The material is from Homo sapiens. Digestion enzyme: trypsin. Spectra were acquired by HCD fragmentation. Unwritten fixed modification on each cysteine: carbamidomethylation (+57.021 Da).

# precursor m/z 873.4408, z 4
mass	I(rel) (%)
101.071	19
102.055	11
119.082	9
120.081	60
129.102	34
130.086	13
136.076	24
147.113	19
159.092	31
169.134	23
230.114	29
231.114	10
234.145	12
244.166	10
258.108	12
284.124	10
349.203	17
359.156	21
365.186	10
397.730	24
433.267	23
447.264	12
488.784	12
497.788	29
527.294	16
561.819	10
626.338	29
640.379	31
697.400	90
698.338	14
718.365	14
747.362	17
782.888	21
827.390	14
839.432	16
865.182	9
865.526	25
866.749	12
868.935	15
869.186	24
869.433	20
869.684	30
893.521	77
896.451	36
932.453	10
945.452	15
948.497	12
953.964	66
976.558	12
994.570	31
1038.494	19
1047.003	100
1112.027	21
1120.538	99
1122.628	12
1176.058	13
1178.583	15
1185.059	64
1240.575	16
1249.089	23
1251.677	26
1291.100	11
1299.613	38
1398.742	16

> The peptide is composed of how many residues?
29 residues in total.

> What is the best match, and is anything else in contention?
LREQLGPVTQEFWDNLEKETEGLRQEMSK (prob. 0.99)

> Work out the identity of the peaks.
[(147.113, "y1"), (234.145, "y2"), (365.186, "y3"), (948.497, "y8"), (1178.583, "y10"), (718.365, "y12^2"), (782.888, "y13^2"), (839.432, "y14^2"), (896.451, "y15^2"), (953.964, "y16^2"), (1047.003, "y17^2"), (698.338, "y17^3"), (1120.538, "y18^2"), (747.362, "y18^3"), (1185.059, "y19^2"), (1249.089, "y20^2"), (1299.613, "y21^2"), (866.749, "y21^3"), (527.294, "b4"), (640.379, "b5"), (697.400, "b6"), (349.203, "b6^2"), (397.730, "b7^2"), (893.521, "b8"), (447.264, "b8^2"), (994.570, "b9"), (497.788, "b9^2"), (1122.628, "b10"), (561.819, "b10^2"), (1251.677, "b11"), (626.338, "b11^2"), (1398.742, "b12"), (129.102, "y1-H2O"), (130.086, "y1-NH3"), (945.452, "y16-NH3^2"), (1038.494, "y17-NH3^2"), (1112.027, "y18-NH3^2"), (1176.058, "y19-H2O^2"), (1240.575, "y20-NH3^2"), (1291.100, "y21-NH3^2"), (976.558, "b9-H2O"), (488.784, "b9-H2O^2"), (865.526, "a8"), (868.935, "precursor-H2O^4"), (869.186, "precursor-NH3^4"), (230.114, "internal-TQ"), (258.108, "internal-EQ"), (359.156, "internal-TQE"), (101.071, "immonium Q"), (102.055, "immonium E"), (120.081, "immonium F"), (159.092, "immonium W"), (869.433, "precursor-NH3^4 isotope"), (869.684, "precursor-NH3^4 2nd isotope")]

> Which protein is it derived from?
Apolipoprotein A-I (APOA1, P02647), residues 84 to 112.

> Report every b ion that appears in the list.
b4, b5, b6, b7, b8, b9, b10, b11 and b12.